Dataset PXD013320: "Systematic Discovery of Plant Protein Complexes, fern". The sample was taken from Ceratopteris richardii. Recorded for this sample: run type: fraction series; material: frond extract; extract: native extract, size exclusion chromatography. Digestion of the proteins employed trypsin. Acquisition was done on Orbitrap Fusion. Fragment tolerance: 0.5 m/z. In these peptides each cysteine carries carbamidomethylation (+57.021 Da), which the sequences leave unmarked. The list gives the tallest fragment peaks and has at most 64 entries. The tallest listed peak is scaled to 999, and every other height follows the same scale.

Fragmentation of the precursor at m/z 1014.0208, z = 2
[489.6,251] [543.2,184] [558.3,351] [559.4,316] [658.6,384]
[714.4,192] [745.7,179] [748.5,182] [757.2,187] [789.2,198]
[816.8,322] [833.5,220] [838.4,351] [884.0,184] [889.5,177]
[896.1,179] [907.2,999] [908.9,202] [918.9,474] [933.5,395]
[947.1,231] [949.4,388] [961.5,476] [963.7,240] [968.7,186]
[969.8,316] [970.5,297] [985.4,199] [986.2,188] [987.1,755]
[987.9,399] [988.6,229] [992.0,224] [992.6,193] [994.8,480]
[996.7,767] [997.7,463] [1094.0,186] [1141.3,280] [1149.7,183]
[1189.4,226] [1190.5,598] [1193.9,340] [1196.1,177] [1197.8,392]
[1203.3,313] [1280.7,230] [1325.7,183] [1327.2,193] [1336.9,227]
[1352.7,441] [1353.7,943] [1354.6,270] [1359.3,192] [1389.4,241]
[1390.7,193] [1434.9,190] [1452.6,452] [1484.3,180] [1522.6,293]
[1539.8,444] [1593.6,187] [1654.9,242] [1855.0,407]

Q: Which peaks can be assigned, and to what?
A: y_6 at 658.6 | y_9 at 961.5 | y_12 at 1352.7 | b_7 at 838.4 | b_14 at 1539.8 | b_5-H2O at 558.3

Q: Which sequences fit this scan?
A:
- ILFDSVYDLESSVAEALR: almost certain

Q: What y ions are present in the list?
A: y6, y9 and y12.